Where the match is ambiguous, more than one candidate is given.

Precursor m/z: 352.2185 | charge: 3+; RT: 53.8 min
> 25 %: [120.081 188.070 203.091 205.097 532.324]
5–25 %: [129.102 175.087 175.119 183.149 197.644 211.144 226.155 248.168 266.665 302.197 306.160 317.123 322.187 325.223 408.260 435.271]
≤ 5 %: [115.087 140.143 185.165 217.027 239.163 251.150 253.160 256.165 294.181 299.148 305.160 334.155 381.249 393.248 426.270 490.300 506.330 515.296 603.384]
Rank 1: PKVPTPLFR
Probability: 95%
Alternatives: none
Modifications: none
Formula: C51H83N13O11
Matched intensity: 45%
Backbone bonds with an ion: 6 of 8
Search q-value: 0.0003
Protein match: NADH-ubiquinone reductase complex 1 MLRQ subunit (A0A0F7SXT2)
Protein positions: 2-10
Taxon: Phaffia rhodozyma
Observed mass: 1053.634 Da
Order taken from the database: P1-K2, P4-T5
Peak annotations:
175.119 y1
322.187 y2
435.271 y3
532.324 y4
266.665 y4^2
226.155 b2
325.223 b3
305.160 y2-17
515.296 y4-17
253.160 b5-18^2
183.149 int(PL-28)
211.144 int(PL)
426.270 int(KVPT)
120.081 Imm-F

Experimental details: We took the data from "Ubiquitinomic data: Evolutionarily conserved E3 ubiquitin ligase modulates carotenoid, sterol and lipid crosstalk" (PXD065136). Taxon: Phaffia rhodozyma. Sample details: strain: CBS 6938; material: cells; time: 12 h culture; extract: K-ε-GG ubiquitin remnant peptide enrichment. Digestion was done with trypsin. Note that the data were acquired on Q Exactive HF-X with HCD fragmentation.